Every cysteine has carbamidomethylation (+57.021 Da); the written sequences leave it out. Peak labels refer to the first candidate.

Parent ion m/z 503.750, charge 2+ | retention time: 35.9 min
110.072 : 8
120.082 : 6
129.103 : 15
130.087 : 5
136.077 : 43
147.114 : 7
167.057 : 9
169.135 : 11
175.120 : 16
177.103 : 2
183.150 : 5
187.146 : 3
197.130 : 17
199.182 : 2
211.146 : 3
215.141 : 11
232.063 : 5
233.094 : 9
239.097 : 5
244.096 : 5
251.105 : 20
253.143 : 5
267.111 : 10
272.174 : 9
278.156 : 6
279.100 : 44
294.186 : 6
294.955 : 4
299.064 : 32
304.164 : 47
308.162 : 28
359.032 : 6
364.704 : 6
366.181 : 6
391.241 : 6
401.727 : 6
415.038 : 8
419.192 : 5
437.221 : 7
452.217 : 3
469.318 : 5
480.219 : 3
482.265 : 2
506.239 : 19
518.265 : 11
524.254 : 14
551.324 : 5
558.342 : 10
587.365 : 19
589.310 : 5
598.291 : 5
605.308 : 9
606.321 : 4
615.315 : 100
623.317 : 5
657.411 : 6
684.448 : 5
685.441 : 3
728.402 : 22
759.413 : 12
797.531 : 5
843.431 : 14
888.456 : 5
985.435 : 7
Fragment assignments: 175.120: y1; 304.164: y2; 419.192: y3; 518.265: y4; 615.315: y5; 308.162: y5^2; 728.402: y6; 364.704: y6^2; 843.431: y7; 279.100: b2; 598.291: y5-NH3; 251.105: a2; 169.135: int PV-CO; 183.150: int LP-CO; 197.130: int PV; 211.146: int LP; 136.077: imm. Y
Rank 1: YDLPVDER, secure, 99%
Elemental formula: C44H67N11O16
Species: Homo sapiens
Precursor neutral mass: 1005.485 Da
Residues whose order the peaks leave open: none

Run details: organism=Homo sapiens. Dissociation method: HCD.